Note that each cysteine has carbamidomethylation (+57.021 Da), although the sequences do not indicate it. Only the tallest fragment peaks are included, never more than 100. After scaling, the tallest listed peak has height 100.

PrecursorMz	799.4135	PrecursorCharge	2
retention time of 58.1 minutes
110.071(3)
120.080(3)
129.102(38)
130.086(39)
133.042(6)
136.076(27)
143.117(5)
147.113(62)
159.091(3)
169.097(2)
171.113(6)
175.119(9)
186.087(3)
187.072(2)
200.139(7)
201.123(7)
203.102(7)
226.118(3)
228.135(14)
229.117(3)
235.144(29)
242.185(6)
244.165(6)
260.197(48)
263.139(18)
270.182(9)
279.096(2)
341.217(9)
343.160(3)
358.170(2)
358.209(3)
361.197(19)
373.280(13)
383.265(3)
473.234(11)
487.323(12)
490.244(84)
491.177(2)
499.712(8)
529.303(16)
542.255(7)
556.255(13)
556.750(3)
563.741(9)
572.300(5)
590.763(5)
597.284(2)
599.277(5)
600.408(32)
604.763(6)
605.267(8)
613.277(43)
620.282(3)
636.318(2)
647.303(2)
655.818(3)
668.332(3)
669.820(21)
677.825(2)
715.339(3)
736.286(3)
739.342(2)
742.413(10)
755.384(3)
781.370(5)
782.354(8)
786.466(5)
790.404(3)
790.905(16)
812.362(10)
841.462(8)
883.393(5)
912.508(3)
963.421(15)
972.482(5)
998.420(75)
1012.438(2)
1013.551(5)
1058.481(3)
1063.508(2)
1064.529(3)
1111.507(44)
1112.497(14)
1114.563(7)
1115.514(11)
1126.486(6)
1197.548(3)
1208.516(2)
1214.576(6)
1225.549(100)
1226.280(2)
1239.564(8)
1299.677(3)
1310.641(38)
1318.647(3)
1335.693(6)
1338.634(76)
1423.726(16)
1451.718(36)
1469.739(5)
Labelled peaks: 147.113 is y1; 260.197 is y2; 373.280 is y3; 487.323 is y4; 600.408 is y5; 786.466 is y7; 529.303 is y9^2; 1335.693 is y11; 263.139 is b2; 812.362 is b6; 883.393 is b7; 998.420 is b8; 499.712 is b8^2; 1111.507 is b9; 556.255 is b9^2; 1225.549 is b10; 613.277 is b10^2; 1338.634 is b11; 669.820 is b11^2; 1451.718 is b12; 129.102 is y1-18; 130.086 is y1-17; 242.185 is y2-18; 1208.516 is b10-17; 604.763 is b10-17^2; 235.144 is a2; 1197.548 is a10; 1310.641 is a11; 1423.726 is a12; 790.404 is prec-18^2; 790.905 is prec-17^2; 187.072 is internal-DA; 200.139 is internal-IN-28; 201.123 is internal-DI-28; 228.135 is internal-IN; 229.117 is internal-DI; 279.096 is internal-YD; 341.217 is internal-INL; 343.160 is internal-DIN; 136.076 is Y immonium; 605.267 is b10-17^2 13C
Peptide matches:
1. VYYDRDADINLIK (confidence 0.99)
Chemical formula: C72H112N18O23
Calculated mass: 1596.8148 Da
Error: -1.5 ppm
Matched intensity: 71%
Backbone bonds with an ion: 9 of 12
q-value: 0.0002
Residues whose order the peaks leave open: V1-Y2, Y3-D4, R5-D6

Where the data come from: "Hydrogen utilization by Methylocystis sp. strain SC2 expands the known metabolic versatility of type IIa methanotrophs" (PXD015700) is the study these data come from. This sample is of Methylocystis hydrogenophila origin. Conditions of this sample: strain: SC2; material: cells. The digesting enzyme was trypsin. The instrument used was Q Exactive.